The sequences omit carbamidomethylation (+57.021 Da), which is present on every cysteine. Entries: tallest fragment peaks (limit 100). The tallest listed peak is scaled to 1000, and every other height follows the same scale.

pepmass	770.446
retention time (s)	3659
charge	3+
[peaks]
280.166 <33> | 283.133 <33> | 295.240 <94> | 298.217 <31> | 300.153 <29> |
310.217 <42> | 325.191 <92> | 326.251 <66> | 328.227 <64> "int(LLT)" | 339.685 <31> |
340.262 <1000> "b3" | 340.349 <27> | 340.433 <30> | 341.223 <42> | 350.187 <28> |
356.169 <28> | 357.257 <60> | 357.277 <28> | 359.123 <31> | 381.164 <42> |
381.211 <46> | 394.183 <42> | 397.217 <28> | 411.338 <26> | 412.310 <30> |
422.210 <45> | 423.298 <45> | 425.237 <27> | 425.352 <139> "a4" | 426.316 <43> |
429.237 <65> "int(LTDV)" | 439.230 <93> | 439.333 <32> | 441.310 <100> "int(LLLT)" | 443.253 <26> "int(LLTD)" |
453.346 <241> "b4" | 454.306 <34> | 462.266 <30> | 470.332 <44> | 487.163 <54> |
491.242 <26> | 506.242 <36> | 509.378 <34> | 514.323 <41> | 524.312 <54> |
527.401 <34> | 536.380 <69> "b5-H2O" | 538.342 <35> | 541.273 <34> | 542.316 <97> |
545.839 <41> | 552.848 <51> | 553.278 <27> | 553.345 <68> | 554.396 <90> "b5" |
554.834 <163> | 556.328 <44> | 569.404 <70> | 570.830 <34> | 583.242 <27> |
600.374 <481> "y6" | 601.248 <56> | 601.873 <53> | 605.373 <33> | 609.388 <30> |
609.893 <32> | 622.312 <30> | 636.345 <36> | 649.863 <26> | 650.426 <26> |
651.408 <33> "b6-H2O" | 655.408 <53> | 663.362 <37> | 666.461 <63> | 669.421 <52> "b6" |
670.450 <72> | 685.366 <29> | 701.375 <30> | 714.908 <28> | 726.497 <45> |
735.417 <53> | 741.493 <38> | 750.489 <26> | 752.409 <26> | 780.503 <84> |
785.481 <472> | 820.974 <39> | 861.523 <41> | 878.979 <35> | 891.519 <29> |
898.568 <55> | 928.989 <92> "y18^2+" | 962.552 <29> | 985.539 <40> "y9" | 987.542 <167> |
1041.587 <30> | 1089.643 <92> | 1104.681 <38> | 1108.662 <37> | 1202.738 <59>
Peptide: LLLLTDVSGILADRNDPGSLVK 0.90
Modified residues: none
Intensity explained: 37%
Bonds covered: 6 of 21
Precursor neutral mass: 2308.316 Da
Residues the ladder does not order: V7-D13, R14-D16, P17-K22

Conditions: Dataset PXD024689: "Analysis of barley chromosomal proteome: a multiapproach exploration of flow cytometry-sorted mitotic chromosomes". organism=Hordeum vulgare. The protein sample was treated with trypsin for digestion. MS/MS acquired on maXis.